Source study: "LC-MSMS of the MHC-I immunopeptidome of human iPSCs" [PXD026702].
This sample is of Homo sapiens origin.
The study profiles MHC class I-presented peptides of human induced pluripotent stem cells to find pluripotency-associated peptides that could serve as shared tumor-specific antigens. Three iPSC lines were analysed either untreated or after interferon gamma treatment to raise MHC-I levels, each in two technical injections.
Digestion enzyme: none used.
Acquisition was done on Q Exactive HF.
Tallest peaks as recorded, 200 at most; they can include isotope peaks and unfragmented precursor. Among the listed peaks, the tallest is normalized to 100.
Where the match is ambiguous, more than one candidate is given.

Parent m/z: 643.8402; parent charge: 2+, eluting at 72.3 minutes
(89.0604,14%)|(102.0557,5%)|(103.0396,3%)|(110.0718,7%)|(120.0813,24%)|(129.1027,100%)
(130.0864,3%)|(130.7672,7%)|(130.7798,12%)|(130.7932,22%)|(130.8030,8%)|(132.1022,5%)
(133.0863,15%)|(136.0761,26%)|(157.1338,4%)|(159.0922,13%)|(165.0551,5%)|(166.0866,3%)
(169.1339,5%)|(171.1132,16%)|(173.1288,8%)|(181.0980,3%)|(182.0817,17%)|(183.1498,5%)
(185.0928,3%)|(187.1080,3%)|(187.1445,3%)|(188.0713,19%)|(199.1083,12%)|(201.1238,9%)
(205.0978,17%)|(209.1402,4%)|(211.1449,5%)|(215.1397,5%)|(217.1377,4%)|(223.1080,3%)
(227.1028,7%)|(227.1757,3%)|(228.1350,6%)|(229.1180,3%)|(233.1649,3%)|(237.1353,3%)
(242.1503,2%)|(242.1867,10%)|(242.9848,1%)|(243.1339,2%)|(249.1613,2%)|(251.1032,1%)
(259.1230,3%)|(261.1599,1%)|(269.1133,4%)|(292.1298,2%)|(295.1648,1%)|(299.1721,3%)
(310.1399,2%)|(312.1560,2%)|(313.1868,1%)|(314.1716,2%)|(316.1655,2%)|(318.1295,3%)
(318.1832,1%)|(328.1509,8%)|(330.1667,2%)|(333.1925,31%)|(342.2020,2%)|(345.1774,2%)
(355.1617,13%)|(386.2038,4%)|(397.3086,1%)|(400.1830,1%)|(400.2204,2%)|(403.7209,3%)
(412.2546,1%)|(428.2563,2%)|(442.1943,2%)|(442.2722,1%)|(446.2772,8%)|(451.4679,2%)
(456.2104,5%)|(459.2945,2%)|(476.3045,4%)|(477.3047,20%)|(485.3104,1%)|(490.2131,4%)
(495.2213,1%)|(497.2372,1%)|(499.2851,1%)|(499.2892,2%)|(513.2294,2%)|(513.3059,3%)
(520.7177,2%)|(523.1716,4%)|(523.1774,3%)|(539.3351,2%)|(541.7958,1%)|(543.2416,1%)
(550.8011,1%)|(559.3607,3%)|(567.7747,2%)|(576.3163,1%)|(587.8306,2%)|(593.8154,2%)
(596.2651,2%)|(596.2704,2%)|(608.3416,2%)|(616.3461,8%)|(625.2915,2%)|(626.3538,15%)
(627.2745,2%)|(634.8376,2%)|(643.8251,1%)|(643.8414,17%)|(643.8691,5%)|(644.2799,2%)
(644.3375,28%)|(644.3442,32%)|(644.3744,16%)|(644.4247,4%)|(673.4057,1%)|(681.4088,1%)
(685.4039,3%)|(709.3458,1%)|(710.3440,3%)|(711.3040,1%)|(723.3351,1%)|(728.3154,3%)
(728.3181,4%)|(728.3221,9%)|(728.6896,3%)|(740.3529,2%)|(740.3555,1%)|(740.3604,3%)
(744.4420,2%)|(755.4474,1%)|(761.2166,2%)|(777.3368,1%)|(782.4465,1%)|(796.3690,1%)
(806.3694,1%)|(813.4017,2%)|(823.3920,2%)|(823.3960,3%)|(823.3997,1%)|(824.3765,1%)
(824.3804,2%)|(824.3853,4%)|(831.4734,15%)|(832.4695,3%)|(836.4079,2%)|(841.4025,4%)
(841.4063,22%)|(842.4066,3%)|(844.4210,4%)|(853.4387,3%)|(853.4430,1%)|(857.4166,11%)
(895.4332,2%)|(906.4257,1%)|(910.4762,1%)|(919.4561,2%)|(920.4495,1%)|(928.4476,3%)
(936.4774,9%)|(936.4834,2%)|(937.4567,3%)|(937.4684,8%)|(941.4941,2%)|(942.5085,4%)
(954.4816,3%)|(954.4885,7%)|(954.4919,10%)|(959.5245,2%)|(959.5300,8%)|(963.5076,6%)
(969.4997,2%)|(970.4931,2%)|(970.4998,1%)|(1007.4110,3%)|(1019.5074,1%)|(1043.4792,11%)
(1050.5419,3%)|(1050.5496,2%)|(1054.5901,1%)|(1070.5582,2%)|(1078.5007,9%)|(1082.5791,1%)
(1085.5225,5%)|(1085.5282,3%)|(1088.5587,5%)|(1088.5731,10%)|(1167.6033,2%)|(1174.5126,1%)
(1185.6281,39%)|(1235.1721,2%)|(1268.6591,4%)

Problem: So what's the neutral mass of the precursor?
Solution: 1285.666 Da, the result of (m/z minus 1.00728) times 2.

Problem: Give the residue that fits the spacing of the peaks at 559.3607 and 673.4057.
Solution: The step is 114.0450; asparagine (N) has residue mass 114.0429 and matches it.

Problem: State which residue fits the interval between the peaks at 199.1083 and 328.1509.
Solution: Here the gap is 129.0426, a match for glutamate (E) with its residue mass of 129.0426.

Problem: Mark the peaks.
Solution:
y1 +W	205.0978
y2 +K	333.1925
y3 +L	446.2772
y4 +L	559.3607
y5 +N	673.4057
y6 +A	744.4420
y7 +S	831.4734
y8 +Q	959.5300
y9 +E	1088.5731
y10 +P	1185.6281
b2 +TP	199.1083
b3 +E	328.1509
b4 +Q	456.2104
b5 +S	543.2416
b7 +AN	728.3221
b8 +L	841.4063
b9 +L	954.4885
b10 +K	1082.5791
b10(2+)	541.7958
y2-NH3	316.1655
y8-NH3	942.5085
y9-H2O	1070.5582
b2-H2O	181.0980
b3-H2O	310.1399
b6-H2O	596.2704
b8-H2O	823.3960
b8-NH3	824.3853
b9-H2O	936.4774
b9-NH3	937.4567
a2	171.1132
a10	1054.5901
precursor-H2O(2+)	634.8376
precursor(2+)	643.8414
int. ANL	299.1721
int. PEQ	355.1617
int. SANL	386.2038
int. ANLL	412.2546
int. PEQS	442.1943
int. PEQSA	513.2294
int. PEQSAN	627.2745
Imm-E	102.0557
Imm-W	159.0922
y7 isotope	832.4695
b8 isotope	842.4066

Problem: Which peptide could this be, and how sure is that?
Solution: TPEQSANLLKW
How sure: 0.99

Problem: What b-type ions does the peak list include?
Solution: b2, b3, b4, b5, b7, b8, b9 and b10.